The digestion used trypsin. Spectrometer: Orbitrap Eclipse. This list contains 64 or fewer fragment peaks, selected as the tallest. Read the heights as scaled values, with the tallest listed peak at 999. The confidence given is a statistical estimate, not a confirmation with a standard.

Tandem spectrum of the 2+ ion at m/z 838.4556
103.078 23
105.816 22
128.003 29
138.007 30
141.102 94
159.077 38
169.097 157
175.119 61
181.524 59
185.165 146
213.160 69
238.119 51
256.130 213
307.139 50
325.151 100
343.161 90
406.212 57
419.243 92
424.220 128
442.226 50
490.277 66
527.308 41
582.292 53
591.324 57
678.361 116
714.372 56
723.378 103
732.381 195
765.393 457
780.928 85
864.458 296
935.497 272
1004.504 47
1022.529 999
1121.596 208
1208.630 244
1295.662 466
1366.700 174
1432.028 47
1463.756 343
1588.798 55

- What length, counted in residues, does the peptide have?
  It contains 17 residues.

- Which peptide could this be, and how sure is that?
  - VLPASSVSAVSSTAPFR (very high, 99%)

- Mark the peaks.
  175.119 [y_1] | 419.243 [y_3] | 490.277 [y_4] | 591.324 [y_5] | 678.361 [y_6] | 765.393 [y_7] | 864.458 [y_8] | 935.497 [y_9] | 1022.529 [y_10] | 1121.596 [y_11] | 1208.630 [y_12] | 1295.662 [y_13] | 1366.700 [y_14] | 1463.756 [y_15] | 732.381 [y_15²⁺] | 213.160 [b_2] | 424.220 [y_8-NH3²⁺] | 723.378 [y_15-H2O²⁺] | 185.165 [a_2] | 141.102 [internal PA-CO] | 159.077 [internal AS] | 169.097 [internal PA] | 238.119 [internal PAS-H2O] | 256.130 [internal PAS] | 343.161 [internal PASS]

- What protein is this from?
  NUP210 Ig-like domain-containing protein (TGME49_297745, S8GJZ6), residues 1602 to 1618.

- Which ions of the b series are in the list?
  b2.